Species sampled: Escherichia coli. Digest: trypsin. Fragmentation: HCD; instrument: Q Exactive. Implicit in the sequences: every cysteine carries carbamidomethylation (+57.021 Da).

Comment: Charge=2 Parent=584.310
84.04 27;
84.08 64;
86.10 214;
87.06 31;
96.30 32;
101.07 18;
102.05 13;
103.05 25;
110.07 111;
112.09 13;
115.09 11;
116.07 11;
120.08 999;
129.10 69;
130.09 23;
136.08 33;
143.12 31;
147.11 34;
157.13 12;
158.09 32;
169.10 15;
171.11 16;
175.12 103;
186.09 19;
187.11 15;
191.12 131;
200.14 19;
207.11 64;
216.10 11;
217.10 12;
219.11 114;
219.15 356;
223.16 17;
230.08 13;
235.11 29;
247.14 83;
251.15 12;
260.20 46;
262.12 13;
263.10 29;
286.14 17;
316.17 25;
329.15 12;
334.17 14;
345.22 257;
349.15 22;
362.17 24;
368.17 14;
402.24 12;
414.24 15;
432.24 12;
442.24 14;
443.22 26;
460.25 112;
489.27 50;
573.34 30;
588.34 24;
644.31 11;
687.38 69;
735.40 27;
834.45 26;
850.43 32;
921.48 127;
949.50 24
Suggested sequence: FAVDFVGGDLK
Confidence: probable
PTMs: none
Elemental formula: C55H82N12O16
Calculated mass: 1166.5972 Da
Matched intensity: 63%
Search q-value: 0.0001
Protein's organism: Escherichia coli
Order taken from the database: F1-A2, G8-D9
Fragment assignments: {"84.08": "immonium K-NH3", "86.10": "immonium L/I", "120.08": "immonium F", "129.10": "y1-H2O+", "130.09": "y1-NH3+", "143.12": "internal AV-CO", "147.11": "y1+", "171.11": "internal AV", "191.12": "a2+", "219.11": "b2+", "219.15": "internal FV-CO", "230.08": "internal GGD", "235.11": "internal DF-CO", "247.14": "internal FV", "260.20": "y2+", "263.10": "internal DF", "286.14": "internal AVD", "329.15": "internal VGGD", "362.17": "internal VDF", "432.24": "y4+", "489.27": "y5+", "588.34": "y6+", "735.40": "y7+", "850.43": "y8+", "949.50": "y9+"}